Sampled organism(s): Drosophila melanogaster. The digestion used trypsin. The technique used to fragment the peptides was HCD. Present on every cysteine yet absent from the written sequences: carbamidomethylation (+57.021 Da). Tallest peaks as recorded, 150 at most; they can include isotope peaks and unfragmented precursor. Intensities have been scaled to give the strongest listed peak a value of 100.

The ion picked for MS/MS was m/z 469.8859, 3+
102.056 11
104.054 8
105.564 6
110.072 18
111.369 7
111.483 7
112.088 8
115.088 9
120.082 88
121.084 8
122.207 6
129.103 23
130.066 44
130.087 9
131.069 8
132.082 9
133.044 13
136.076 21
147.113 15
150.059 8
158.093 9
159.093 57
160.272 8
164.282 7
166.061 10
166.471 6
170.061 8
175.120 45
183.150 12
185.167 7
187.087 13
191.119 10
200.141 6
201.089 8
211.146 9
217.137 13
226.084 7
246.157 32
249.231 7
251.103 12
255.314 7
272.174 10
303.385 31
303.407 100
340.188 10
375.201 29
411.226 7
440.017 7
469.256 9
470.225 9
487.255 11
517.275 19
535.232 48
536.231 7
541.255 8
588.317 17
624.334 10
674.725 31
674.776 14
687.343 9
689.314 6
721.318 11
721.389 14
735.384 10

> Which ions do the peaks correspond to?
immonium E 102.056, immonium R-17 112.088, immonium F 120.082, immonium F isotope 121.084, immonium C(cam) 133.044, y1-17 158.093, immonium W 159.093, y1 175.120, a2 217.137, y2 246.157, internal PLE 340.188, y3 375.201, internal PLEA 411.226, b4 487.255, y4 535.232, y4 isotope 536.231, b6 687.343, y5 721.318

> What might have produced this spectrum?
FPLEAEWCEAR [99%]

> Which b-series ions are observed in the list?
b4 and b6.